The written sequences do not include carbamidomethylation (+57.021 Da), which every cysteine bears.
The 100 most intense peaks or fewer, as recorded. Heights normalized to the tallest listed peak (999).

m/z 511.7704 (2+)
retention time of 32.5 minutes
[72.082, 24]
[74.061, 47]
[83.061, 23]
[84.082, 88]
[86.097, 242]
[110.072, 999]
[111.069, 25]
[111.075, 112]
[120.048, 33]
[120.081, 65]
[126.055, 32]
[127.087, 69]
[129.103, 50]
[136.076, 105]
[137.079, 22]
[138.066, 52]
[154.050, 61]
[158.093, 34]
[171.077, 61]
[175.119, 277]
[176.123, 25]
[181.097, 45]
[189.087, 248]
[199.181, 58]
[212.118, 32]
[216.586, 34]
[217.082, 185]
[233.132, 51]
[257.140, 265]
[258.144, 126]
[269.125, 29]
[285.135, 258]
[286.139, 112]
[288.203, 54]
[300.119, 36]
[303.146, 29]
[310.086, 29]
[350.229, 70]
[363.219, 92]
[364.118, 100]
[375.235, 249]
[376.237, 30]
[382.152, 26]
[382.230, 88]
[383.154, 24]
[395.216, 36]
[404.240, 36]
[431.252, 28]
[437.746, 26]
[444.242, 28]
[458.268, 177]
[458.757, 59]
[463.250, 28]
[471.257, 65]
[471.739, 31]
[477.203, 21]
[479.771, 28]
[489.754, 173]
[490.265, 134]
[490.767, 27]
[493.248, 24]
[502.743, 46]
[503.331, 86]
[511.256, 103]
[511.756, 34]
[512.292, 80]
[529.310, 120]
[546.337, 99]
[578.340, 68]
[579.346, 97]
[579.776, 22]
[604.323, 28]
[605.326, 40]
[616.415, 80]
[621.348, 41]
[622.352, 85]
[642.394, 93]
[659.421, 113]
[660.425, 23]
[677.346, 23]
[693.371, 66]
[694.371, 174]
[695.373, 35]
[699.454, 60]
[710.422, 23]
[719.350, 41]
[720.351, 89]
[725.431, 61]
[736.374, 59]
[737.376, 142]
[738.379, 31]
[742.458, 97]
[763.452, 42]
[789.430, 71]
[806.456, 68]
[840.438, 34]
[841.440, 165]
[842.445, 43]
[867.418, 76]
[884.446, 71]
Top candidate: SEM(ox)LK(carb)SIR (strong, 90%)
Modifications: oxidation on M3 and carbamylation on K5; Elemental formula: C41H75N13O15S; Theoretical neutral mass: 1021.5226 Da; Precursor error: +3.5 ppm; Explained intensity: 27%; Bonds covered: 6 of 7; From protein: Aspartate--tRNA(Asp/Asn) ligase (aspS, Q6LWU0); Measured neutral mass: 1021.526 Da
Assignments: 175.12 = y1 +R | 288.20 = y2 +I | 375.24 = y3 +S | 546.34 = y4 +K(carb) | 659.42 = y5 +L | 806.46 = y6 +M(ox) | 217.08 = b2 +SE | 364.12 = b3 +M(ox) | 477.20 = b4 +L | 158.09 = y1-NH3 | 529.31 = y4-NH3 | 642.39 = y5-NH3 | 742.46 = y6-CH4SO | 789.43 = y6-NH3 | 395.22 = y6-NH3++ | 300.12 = b3-CH4SO | 189.09 = a2 | 479.77 = precursor-CH4SO++ | 86.10 = imm. L/I | 176.12 = y1 13C | 376.24 = y3 13C | 660.43 = y5 13C

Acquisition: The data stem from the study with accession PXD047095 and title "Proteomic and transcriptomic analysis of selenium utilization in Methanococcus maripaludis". Organism of origin: Methanococcus maripaludis. Conditions of this sample: strain: JJ (DSM 2067); genome: CP026606; material: cells; medium: McSe medium. Digestion was done with trypsin. The measurements used Q Exactive as the mass spectrometer and HCD for fragmentation.